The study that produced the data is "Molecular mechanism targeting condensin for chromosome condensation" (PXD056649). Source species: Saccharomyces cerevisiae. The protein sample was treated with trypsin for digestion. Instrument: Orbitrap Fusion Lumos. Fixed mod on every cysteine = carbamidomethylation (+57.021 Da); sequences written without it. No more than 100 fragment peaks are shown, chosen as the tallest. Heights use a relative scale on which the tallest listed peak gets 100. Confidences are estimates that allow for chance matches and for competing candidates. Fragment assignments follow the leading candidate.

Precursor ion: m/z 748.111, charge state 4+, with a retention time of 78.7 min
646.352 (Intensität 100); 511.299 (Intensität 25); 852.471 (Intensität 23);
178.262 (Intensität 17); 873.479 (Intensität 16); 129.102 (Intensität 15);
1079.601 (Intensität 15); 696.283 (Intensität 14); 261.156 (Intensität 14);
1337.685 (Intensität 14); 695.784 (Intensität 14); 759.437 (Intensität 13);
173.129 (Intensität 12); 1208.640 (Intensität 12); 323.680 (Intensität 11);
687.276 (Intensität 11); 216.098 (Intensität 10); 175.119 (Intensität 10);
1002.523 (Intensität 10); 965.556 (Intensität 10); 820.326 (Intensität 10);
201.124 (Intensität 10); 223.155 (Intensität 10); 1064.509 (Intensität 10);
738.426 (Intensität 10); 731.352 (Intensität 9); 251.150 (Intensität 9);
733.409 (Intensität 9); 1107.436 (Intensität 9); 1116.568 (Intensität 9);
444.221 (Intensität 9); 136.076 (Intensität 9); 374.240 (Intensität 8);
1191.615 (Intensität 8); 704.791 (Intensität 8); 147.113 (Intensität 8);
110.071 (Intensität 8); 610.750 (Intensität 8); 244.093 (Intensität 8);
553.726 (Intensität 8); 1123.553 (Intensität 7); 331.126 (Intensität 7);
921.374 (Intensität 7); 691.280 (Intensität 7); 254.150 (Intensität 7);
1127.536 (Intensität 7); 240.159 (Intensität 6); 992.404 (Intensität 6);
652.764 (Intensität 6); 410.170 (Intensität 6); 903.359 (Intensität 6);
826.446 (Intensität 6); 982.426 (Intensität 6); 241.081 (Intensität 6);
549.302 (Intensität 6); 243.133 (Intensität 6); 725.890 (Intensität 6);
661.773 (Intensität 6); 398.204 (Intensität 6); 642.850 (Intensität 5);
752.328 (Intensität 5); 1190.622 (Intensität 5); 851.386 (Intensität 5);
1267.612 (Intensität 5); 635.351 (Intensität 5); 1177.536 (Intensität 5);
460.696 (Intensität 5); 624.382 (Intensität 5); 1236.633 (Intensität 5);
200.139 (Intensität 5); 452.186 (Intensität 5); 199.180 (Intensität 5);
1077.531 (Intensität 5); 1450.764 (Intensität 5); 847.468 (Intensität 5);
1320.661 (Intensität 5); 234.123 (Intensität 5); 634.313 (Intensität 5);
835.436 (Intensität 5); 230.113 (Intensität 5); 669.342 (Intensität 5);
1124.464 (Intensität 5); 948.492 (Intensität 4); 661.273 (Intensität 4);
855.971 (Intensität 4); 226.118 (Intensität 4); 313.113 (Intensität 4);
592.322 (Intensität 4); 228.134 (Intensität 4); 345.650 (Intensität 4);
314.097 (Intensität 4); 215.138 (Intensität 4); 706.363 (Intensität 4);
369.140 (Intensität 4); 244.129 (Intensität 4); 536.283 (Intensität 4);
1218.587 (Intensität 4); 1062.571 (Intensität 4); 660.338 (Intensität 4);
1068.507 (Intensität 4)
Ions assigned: y1 (147.113); y2 (261.156); y3 (374.240); y4 (511.299); y5 (624.382); y6 (738.426); y7 (852.471); y8 (965.556); y9 (1079.601); y10 (1208.640); y11 (1337.685); y11^2+ (669.342); y12 (1450.764); y12^2+ (725.890); b10 (1124.464); y1-18 (129.102); y2-17 (244.129); y7-17 (835.436); y9-17 (1062.571); y10-18 (1190.622); y10-17 (1191.615); y11-17 (1320.661); y11-18^2+ (660.338); b2-17 (241.081); b3-17 (369.140); b6-17 (691.280); b6-18^2+ (345.650); b7-17 (820.326); b7-18^2+ (410.170); b8-17 (921.374); b8-18^2+ (460.696); b9-17 (992.404); b10-17 (1107.436); b10-18^2+ (553.726); b11-18^2+ (610.750); b12-18^2+ (661.273); b12-17^2+ (661.773); b13-18^2+ (704.791); a2 (230.113); DNT-18 internal (313.113); DNT internal (331.126); AHNE internal (452.186); immonium H (110.071)
Top hit: QEQAHNETADNTSLLEENLNNIHINK
ID confidence: 0.99
Explained intensity: 40%; Backbone bonds with an ion: 13 of 25; Protein: Stress response protein NST1 (NST1, P53935); Position in protein: 228-253; Species: Saccharomyces cerevisiae